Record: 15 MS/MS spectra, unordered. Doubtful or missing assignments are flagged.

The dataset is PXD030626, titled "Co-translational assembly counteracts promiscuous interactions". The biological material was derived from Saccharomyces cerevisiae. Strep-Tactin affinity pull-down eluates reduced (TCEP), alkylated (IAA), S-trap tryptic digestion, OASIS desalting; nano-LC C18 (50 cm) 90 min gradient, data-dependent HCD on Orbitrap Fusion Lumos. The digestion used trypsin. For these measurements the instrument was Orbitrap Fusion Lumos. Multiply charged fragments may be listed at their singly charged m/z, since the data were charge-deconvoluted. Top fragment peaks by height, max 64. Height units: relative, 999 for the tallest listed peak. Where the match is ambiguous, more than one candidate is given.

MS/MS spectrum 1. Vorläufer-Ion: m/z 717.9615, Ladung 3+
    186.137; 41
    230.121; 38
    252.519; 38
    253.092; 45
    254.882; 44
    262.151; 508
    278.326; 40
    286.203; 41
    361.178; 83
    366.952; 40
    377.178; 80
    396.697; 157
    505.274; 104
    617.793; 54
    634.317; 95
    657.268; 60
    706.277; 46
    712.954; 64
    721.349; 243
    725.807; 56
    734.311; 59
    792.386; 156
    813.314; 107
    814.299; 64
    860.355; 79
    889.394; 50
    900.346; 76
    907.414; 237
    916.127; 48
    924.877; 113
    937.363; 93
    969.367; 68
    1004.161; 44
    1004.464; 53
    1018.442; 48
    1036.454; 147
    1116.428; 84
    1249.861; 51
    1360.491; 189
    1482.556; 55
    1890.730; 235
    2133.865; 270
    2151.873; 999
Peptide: [+27.9949]-QFEDHQSSEEDASEKDSR
Assignment confidence: 90%
Precursor error: +0.1 ppm
Protein: Nucleoporin NUP159 (NUP159, P40477)
Protein positions: 1035-1052
Residues the ladder does not order: Q1-F2, D4-H5, S8-E9, S17-R18
Peak annotations: 253.092 = internal-DH, 262.151 = y(2), 361.178 = y(6)++, 377.178 = y(3), 396.697 = y(7)++, 505.274 = y(4), 634.317 = y(5), 721.349 = y(6), 725.807 = y(13)-NH3++, 734.311 = y(13)++, 792.386 = y(7), 813.314 = b(6), 860.355 = y(15)++, 889.394 = y(8)-H2O, 900.346 = b(7), 907.414 = y(8), 924.877 = y(16)++, 937.363 = b(16)-NH3++, 969.367 = b(8)-H2O, 1018.442 = y(9)-H2O, 1036.454 = y(9), 1116.428 = b(9), 1360.491 = b(11), 1890.730 = b(16), 2151.873 = prec

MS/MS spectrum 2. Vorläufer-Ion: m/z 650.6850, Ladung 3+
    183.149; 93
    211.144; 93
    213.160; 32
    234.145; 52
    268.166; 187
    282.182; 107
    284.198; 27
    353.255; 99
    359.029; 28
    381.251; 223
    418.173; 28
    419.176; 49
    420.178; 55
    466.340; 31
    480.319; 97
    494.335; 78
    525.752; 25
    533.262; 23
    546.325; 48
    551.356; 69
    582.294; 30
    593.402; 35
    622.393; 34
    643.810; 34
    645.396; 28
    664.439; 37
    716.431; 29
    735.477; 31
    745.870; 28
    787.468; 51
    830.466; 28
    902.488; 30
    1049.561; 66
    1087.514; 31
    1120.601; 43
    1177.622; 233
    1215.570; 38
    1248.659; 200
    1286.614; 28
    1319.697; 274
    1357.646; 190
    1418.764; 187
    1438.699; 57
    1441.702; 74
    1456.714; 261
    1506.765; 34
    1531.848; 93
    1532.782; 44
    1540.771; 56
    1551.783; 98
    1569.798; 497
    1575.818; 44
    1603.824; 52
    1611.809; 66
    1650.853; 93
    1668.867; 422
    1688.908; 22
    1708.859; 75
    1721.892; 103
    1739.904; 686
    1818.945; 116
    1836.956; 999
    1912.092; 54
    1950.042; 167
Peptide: not identified

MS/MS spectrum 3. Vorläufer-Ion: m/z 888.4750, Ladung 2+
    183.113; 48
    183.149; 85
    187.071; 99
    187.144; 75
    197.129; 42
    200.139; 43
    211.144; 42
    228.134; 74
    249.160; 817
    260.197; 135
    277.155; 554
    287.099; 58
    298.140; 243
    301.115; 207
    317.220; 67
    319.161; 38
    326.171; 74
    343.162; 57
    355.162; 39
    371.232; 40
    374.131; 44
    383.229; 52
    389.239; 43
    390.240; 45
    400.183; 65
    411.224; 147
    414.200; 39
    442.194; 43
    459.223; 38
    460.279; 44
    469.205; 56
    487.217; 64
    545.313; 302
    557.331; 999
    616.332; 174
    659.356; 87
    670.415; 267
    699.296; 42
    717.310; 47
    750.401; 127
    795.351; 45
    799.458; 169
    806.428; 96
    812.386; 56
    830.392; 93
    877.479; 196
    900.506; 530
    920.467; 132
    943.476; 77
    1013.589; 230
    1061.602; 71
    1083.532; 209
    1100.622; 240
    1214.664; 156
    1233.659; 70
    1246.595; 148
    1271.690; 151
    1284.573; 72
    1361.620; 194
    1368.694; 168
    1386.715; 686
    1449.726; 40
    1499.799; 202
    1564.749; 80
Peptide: LYLN[+0.9840]GNSLTELPAEIK
Assignment confidence: 99%
Precursor error: +0.1 ppm
Protein: CCR4-Not complex 3'-5'-exoribonuclease subunit Ccr4 (CCR4, P31384)
Protein positions: 362-377
Residues the ladder does not order: L1-Y2, I15-K16
Peak annotations: 183.149 = internal-LP-CO, 211.144 = internal-LP, 249.160 = a(2), 260.197 = y(2), 277.155 = b(2), 287.099 = internal-N[+0.9840]GN, 298.140 = internal-PAE, 371.232 = y(3)-H2O, 374.131 = internal-N[+0.9840]GNS, 389.239 = y(3), 390.240 = b(3), 400.183 = internal-LN[+0.9840]GN, 411.224 = internal-ELPA, 460.279 = y(4), 557.331 = y(5), 670.415 = y(6), 750.401 = y(14)++, 799.458 = y(7), 900.506 = y(8), 1013.589 = y(9), 1100.622 = y(10), 1214.664 = y(11), 1271.690 = y(12), 1368.694 = y(13)-H2O, 1386.715 = y(13), 1499.799 = y(14)

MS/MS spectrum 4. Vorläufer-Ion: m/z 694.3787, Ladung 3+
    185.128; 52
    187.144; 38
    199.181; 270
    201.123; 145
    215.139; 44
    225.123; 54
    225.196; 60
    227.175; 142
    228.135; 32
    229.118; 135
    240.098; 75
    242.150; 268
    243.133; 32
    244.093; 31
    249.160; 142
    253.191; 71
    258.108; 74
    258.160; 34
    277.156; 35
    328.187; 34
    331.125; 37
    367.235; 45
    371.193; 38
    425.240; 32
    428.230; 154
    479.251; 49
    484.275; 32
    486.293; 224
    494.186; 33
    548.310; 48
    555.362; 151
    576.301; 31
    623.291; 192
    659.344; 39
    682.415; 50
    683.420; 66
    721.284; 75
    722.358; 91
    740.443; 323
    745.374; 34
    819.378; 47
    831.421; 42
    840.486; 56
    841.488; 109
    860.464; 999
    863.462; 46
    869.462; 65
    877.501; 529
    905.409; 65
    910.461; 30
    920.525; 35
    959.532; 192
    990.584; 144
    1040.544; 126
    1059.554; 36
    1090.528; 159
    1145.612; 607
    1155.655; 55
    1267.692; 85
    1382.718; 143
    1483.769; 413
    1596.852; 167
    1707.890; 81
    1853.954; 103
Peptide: LLEQITDNYIHGQPGILR picked at isotope +1
Assignment confidence: 99%
Protein: GTPase-activating protein GYP1 (GYP1, Q08484)
Protein positions: 432-449
Residues the ladder does not order: E3-Q4, N8-Y9, P14-R18
Peak annotations: 187.144 = internal-IT-CO, 199.181 = a(2), 215.139 = internal-IT, 225.123 = internal-LE-H2O, 227.175 = b(2), 240.098 = internal-EQ-H2O, 242.150 = internal-QI, 243.133 = internal-LE, 249.160 = internal-YI-CO, 258.108 = internal-EQ, 277.156 = internal-YI, 331.125 = internal-TDN, 371.193 = internal-LEQ, 484.275 = b(4), 494.186 = internal-TDNY, 555.362 = y(5), 683.420 = y(6), 740.443 = y(7), 831.421 = b(15)-H2O++, 877.501 = y(8), 910.461 = b(8)-NH3, 990.584 = y(9), 1267.692 = y(11), 1382.718 = y(12), 1483.769 = y(13), 1596.852 = y(14), 1707.890 = y(15)-NH3, 1853.954 = y(16)

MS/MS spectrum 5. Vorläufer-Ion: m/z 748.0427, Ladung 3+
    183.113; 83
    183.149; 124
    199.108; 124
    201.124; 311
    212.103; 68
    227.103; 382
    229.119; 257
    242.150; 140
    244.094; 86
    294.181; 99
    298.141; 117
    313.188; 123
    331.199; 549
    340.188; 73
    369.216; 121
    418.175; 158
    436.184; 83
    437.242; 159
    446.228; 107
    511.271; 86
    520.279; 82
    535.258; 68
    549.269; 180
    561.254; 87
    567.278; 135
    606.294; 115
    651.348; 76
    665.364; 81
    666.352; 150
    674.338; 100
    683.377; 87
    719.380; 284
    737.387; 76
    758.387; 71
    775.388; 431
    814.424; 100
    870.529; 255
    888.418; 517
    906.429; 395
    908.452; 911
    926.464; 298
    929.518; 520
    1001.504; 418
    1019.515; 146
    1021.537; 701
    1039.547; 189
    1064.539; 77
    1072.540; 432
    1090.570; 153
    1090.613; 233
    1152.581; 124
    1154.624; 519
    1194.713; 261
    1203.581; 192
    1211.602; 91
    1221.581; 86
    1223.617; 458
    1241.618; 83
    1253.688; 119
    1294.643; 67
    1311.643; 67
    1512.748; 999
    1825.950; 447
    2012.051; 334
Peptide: no reliable match

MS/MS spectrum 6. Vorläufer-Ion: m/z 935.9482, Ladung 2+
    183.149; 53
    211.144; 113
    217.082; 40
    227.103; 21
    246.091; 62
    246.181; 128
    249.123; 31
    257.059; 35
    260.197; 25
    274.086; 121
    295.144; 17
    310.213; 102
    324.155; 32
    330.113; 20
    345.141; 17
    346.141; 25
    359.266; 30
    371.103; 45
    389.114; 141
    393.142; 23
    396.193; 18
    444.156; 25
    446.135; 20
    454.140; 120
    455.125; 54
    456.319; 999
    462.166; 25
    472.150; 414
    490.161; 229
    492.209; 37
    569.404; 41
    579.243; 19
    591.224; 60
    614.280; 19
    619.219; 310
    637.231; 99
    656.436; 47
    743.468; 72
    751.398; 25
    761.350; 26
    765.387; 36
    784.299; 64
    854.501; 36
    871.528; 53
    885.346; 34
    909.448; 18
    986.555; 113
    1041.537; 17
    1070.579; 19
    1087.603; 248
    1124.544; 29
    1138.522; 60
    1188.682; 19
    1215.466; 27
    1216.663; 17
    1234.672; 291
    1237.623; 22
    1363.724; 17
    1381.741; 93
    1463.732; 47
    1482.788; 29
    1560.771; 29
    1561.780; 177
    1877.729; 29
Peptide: [+27.9949]-NMDTFFTDQSSIPLVK
Assignment confidence: 90%
Precursor error: -0.0 ppm
Protein: Nucleoporin NUP159 (NUP159, P40477)
Protein positions: 1234-1249
Residues the ladder does not order: N1-M2, V15-K16
Peak annotations: 183.149 = internal-IP-CO, 211.144 = internal-IP, 217.082 = internal-DT, 246.091 = a(2), 246.181 = y(2), 249.123 = internal-TF, 257.059 = b(2)-NH3, 274.086 = b(2), 295.144 = internal-FF, 310.213 = internal-PLV, 345.141 = internal-TDQ, 359.266 = y(3), 371.103 = b(3)-H2O, 389.114 = b(3), 396.193 = internal-TFF, 456.319 = y(4), 462.166 = a(4), 472.150 = b(4)-H2O, 490.161 = b(4), 492.209 = internal-FTDQ, 569.404 = y(5), 619.219 = b(5)-H2O, 637.231 = b(5), 656.436 = y(6), 743.468 = y(7), 784.299 = b(6), 854.501 = y(8)-NH3, 871.528 = y(8), 885.346 = b(7), 986.555 = y(9), 1070.579 = y(10)-NH3, 1087.603 = y(10), 1215.466 = b(10), 1216.663 = y(11)-H2O, 1234.672 = y(11), 1363.724 = y(12)-H2O, 1381.741 = y(12), 1482.788 = y(13)

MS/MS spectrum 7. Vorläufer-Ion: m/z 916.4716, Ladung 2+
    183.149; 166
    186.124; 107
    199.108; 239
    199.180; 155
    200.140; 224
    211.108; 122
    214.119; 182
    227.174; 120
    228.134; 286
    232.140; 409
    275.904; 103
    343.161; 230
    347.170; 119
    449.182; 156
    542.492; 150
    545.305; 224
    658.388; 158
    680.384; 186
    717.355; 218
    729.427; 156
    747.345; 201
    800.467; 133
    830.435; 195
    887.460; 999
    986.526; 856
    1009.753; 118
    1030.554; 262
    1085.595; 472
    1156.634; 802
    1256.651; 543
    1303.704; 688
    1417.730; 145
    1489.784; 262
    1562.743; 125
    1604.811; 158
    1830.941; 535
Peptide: NLDWFAVVGILQEN[+0.9840]GR
Assignment confidence: 99%
Precursor error: +1.2 ppm
Protein: Clathrin heavy chain (CHC1, P22137)
Protein positions: 164-179
Residues the ladder does not order: N1-L2, L11-E13, G15-R16
Peak annotations: 199.180 = internal-IL-CO, 200.140 = a(2), 211.108 = b(2)-NH3, 227.174 = internal-IL, 228.134 = b(2), 232.140 = y(2), 343.161 = b(3), 347.170 = y(3), 449.182 = internal-DWF, 717.355 = y(6), 747.345 = b(6), 830.435 = y(7), 887.460 = y(8), 986.526 = y(9), 1085.595 = y(10), 1156.634 = y(11), 1303.704 = y(12), 1489.784 = y(13), 1604.811 = y(14)

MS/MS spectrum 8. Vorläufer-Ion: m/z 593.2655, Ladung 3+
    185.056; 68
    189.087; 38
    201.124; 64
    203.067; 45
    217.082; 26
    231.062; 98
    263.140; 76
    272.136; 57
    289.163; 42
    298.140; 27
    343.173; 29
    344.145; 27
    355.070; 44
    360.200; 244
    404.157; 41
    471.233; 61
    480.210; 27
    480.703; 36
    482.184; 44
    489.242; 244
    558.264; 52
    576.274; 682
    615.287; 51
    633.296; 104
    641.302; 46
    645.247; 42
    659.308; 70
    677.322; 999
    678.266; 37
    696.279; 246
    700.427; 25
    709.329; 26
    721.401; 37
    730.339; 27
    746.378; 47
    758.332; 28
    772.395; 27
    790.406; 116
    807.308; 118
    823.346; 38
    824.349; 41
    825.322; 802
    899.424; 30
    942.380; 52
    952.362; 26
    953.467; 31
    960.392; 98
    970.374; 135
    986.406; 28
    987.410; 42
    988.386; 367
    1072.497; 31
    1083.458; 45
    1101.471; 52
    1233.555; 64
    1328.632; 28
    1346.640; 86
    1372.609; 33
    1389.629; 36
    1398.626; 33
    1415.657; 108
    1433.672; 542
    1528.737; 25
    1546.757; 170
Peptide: DDISIQEYLTSEANR + an aluminium ion in place of three protons (+23.958 Da) (site open)
Assignment confidence: 90%
Protein: Acetyl-CoA carboxylase (ACC1, Q00955)
Protein positions: 1349-1363
Peak annotations: 189.087 = internal-TS, 201.124 = internal-IS, 203.067 = a(2), 217.082 = internal-SE, 231.062 = b(2), 272.136 = y(2)-NH3, 289.163 = y(2), 343.173 = y(3)-NH3, 344.145 = b(3), 360.200 = y(3), 471.233 = y(4)-H2O, 482.184 = internal-SIQE[+23.9581], 489.242 = y(4), 558.264 = y(5)-H2O, 576.274 = y(5), 659.308 = y(6)-H2O, 677.322 = y(6), 772.395 = y(7)-H2O, 790.406 = y(7), 807.308 = b(7)-H2O, 825.322 = b(7), 953.467 = y(8), 960.392 = a(8), 970.374 = b(8)-H2O, 988.386 = b(8), 1083.458 = b(9)-H2O, 1101.471 = b(9)

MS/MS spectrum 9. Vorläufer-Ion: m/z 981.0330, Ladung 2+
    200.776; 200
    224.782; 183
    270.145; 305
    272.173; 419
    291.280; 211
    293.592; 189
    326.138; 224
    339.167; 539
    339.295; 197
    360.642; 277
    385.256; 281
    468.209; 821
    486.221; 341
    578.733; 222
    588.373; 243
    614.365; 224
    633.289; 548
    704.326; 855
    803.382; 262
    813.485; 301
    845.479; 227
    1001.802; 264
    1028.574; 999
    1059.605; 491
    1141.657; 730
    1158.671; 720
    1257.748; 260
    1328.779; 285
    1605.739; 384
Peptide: [+27.9949]-QISEFAVVTLEQTLINK
Assignment confidence: 90%
Precursor error: -0.1 ppm
Protein: ARF guanine-nucleotide exchange factor 2 (GEA2, P39993)
Protein positions: 1304-1320
Residues the ladder does not order: Q1-I2, S3-E4, T9-L10, E11-Q12, T13-K17
Peak annotations: 270.145 = b(2), 339.167 = b(3)-H2O, 468.209 = b(4)-H2O, 486.221 = b(4), 588.373 = y(5), 633.289 = b(5), 704.326 = b(6), 845.479 = y(7), 1059.605 = y(9), 1141.657 = y(10)-NH3, 1158.671 = y(10), 1257.748 = y(11), 1328.779 = y(12)

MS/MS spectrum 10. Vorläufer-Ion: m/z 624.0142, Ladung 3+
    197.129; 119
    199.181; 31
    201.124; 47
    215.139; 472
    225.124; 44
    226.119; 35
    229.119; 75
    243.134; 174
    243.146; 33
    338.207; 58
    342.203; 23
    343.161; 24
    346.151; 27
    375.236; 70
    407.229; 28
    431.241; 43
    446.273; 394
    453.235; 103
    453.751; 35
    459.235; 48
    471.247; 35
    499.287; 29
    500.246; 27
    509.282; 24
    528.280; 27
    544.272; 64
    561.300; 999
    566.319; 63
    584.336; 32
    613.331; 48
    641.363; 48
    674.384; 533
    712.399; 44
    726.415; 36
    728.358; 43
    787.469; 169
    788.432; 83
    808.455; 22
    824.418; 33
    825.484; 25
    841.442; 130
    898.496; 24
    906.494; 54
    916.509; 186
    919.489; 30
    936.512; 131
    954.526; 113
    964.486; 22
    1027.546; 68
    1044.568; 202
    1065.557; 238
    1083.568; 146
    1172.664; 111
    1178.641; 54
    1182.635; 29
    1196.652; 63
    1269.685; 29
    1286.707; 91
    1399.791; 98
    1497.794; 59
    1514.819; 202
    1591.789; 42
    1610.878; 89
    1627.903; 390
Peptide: EILDLNKQELIN[+0.9840]ASIR
Assignment confidence: 99%
Precursor error: +0.0 ppm
Protein: Acetyl-CoA carboxylase (ACC1, Q00955)
Protein positions: 1244-1259
Residues the ladder does not order: E1-I2, S14-R16
Peak annotations: 201.124 = internal-SI, 215.139 = a(2), 225.124 = b(2)-H2O, 229.119 = internal-LD, 243.134 = b(2), 243.146 = internal-NK, 338.207 = b(3)-H2O, 342.203 = internal-ILD, 343.161 = internal-DLN, 375.236 = y(3), 446.273 = y(4), 453.235 = b(4)-H2O, 471.247 = b(4), 499.287 = internal-KQEL, 500.246 = internal-NKQE, 544.272 = y(5)-NH3, 561.300 = y(5), 566.319 = b(5)-H2O, 674.384 = y(6), 787.469 = y(7), 808.455 = b(7)-H2O, 898.496 = y(8)-H2O, 916.509 = y(8), 936.512 = b(8)-H2O, 954.526 = b(8), 1027.546 = y(9)-NH3, 1044.568 = y(9), 1065.557 = b(9)-H2O, 1083.568 = b(9), 1172.664 = y(10), 1178.641 = b(10)-H2O, 1196.652 = b(10), 1269.685 = y(11)-NH3, 1286.707 = y(11), 1399.791 = y(12), 1497.794 = y(13)-NH3, 1514.819 = y(13), 1610.878 = y(14)-NH3, 1627.903 = y(14)

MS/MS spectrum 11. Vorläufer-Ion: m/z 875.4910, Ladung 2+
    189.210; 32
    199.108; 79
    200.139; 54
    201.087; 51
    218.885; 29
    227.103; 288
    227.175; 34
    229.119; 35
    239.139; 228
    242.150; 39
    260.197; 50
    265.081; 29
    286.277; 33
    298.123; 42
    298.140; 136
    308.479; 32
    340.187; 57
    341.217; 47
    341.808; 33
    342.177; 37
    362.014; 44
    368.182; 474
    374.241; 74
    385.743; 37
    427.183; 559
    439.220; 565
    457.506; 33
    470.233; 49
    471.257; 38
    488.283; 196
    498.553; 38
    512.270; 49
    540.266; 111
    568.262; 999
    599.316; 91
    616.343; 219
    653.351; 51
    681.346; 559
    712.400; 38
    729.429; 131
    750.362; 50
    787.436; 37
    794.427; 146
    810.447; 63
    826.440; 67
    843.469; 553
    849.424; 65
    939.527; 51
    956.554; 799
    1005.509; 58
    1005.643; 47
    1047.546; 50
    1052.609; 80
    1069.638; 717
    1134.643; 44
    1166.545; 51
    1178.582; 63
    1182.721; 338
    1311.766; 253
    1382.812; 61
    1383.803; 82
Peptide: [+27.9949]-IPEAEILLNIQNNIK
Assignment confidence: 90%
Precursor error: +0.1 ppm
Protein: Nucleoporin NUP159 (NUP159, P40477)
Protein positions: 1263-1277
Residues the ladder does not order: I1-P2, I14-K15
Peak annotations: 199.108 = internal-PE-CO, 201.087 = internal-EA, 227.103 = internal-PE, 227.175 = internal-IL, 239.139 = b(2), 242.150 = internal-IQ, 260.197 = y(2), 298.140 = internal-PEA, 340.187 = a(3), 341.217 = internal-LLN, 342.177 = internal-NNI, 368.182 = b(3), 374.241 = y(3), 427.183 = internal-PEAE, 439.220 = b(4), 471.257 = y(4)-NH3, 488.283 = y(4), 540.266 = a(5), 568.262 = b(5), 599.316 = y(5)-NH3, 616.343 = y(5), 653.351 = a(6), 681.346 = b(6), 712.400 = y(6)-NH3, 729.429 = y(6), 794.427 = b(7), 826.440 = y(7)-NH3, 843.469 = y(7), 939.527 = y(8)-NH3, 956.554 = y(8), 1052.609 = y(9)-NH3, 1069.638 = y(9), 1134.643 = b(10), 1182.721 = y(10), 1311.766 = y(11), 1382.812 = y(12)

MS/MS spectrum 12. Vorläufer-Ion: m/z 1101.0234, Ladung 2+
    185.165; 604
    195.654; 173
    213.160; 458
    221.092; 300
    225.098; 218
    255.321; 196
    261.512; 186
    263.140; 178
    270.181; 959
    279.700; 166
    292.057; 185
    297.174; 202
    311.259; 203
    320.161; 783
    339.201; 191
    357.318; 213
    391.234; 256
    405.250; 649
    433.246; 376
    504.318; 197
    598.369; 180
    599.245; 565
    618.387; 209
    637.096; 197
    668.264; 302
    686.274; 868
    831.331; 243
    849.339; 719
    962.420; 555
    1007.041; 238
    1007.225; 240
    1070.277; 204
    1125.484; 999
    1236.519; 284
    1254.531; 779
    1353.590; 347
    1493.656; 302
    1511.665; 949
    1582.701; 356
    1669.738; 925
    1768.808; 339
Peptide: LVGYVSAGTVEYLYSHDDGK[+27.9949]
Assignment confidence: 75%
Alternative assignments: LVGYVSAGTVEYLYS[+27.9949]HDDGK, probability 5%
These differ only in where the modification sits.
Peak annotations under the best match: 185.165 = a(2), 213.160 = b(2), 221.092 = internal-GY, 225.098 = internal-SH, 263.140 = internal-YV, 270.181 = b(3), 320.161 = internal-VGY, 405.250 = a(4), 433.246 = b(4), 599.245 = y(5), 668.264 = y(6)-H2O, 686.274 = y(6), 831.331 = y(7)-H2O, 849.339 = y(7), 962.420 = y(8), 1125.484 = y(9), 1236.519 = y(10)-H2O, 1254.531 = y(10), 1353.590 = y(11), 1493.656 = y(13)-H2O, 1511.665 = y(13), 1582.701 = y(14), 1669.738 = y(15), 1768.808 = y(16)

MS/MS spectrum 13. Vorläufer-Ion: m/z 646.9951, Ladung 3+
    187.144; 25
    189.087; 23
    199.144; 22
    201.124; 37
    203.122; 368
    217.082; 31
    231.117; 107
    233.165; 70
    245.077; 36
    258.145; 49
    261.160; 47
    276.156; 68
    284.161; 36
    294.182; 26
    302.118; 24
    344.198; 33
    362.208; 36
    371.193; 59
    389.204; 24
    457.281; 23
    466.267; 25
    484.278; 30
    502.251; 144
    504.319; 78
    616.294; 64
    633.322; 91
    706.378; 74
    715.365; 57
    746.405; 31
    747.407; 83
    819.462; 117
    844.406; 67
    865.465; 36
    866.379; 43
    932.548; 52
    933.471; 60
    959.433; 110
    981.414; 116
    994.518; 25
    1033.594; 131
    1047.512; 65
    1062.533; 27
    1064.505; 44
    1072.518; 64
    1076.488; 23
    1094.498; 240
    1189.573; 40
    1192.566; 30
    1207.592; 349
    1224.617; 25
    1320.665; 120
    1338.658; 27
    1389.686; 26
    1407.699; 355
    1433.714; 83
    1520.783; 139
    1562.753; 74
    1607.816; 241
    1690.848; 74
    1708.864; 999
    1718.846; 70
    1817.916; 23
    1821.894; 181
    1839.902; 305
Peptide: none found

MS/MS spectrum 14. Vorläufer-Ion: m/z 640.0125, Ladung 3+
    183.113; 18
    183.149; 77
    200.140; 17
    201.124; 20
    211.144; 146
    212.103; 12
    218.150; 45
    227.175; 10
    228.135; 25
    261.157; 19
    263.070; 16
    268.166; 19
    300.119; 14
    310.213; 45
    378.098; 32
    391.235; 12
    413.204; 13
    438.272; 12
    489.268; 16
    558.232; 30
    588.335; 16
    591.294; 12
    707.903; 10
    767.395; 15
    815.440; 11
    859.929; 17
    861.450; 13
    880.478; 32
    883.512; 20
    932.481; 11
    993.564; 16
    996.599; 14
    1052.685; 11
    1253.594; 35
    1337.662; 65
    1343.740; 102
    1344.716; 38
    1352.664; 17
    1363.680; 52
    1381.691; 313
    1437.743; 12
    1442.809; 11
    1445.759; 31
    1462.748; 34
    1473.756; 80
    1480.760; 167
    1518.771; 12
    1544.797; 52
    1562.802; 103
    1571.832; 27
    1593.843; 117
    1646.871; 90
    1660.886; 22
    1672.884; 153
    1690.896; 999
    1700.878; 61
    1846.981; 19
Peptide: not identified

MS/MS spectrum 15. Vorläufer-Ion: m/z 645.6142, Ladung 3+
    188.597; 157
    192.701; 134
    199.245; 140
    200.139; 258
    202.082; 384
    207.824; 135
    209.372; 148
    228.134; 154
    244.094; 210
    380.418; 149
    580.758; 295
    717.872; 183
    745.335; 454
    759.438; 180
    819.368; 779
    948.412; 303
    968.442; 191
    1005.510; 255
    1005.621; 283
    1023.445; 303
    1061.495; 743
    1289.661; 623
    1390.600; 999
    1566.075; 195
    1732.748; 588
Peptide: SNNEVTEHSDSEDLTEK picked at isotope +1
Assignment confidence: 90%
Protein: Altered inheritance of mitochondria protein 21 (AIM21, P40563)
Protein positions: 175-191
Residues the ladder does not order: S1-N2, N3-E4, T6-E7, S9-K17
Peak annotations: 202.082 = b(2), 580.758 = y(10)++, 745.335 = y(13)++, 1023.445 = y(9), 1390.600 = y(12), 1732.748 = y(15)